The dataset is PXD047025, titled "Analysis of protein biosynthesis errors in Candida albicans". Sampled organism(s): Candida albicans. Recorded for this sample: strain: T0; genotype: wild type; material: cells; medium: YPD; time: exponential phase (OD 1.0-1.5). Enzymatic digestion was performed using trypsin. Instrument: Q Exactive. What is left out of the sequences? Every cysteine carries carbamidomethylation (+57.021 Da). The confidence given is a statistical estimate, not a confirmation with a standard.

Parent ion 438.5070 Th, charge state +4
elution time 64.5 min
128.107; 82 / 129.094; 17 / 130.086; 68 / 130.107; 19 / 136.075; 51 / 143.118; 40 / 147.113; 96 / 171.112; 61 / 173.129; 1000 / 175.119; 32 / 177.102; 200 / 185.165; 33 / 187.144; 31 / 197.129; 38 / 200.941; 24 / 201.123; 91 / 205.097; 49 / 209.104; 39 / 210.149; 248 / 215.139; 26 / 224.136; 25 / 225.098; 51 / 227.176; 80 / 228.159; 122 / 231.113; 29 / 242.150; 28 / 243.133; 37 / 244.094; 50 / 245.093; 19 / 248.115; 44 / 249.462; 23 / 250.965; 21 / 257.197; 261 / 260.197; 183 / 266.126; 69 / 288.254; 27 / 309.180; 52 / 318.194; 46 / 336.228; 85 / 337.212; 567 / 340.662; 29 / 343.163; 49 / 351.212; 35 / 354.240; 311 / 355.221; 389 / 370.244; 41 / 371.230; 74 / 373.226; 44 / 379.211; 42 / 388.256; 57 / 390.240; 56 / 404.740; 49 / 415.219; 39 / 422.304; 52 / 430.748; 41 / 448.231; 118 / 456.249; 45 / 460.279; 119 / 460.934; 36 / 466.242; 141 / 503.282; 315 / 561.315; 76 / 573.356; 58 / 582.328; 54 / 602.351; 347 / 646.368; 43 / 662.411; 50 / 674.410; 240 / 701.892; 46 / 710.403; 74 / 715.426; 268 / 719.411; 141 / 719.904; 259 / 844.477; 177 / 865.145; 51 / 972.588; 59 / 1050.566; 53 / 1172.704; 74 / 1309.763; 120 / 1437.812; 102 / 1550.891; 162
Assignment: SILGAHSIKELVDQLK [confident]
Modified residues: none; Elemental formula: C78H135N21O24; Monoisotopic mass: 1749.9989 Da; Precursor error: +0.0 ppm; Intensity explained: 48%; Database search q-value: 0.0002; Precursor neutral mass: 1749.999 Da; Residues the ladder does not order: S1-I2, S7-K9
Peak labels: y1 at 147.113; y2 at 260.197; y3 at 388.256; y4 at 503.282; y5 at 602.351; y6 at 715.426; y7 at 844.477; y10 at 1172.704; y11 at 1309.763; y12^3 at 460.934; y13 at 1437.812; y13^2 at 719.411; y14 at 1550.891; b2 at 201.123; b4 at 371.230; y1-NH3 at 130.086; y3-H2O at 370.244; y11-H2O^2 at 646.368; y13-H2O^2 at 710.403; b6-H2O at 561.315; a2 at 173.129; LG-CO internal at 143.118; LG internal at 171.112; AH internal at 209.104; EL-CO internal at 215.139; HS internal at 225.098; IL internal at 227.176; QL internal at 242.150; EL internal at 243.133; DQ internal at 244.094; GAH internal at 266.126; VDQ internal at 343.163; LGAH internal at 379.211; LVDQ internal at 456.249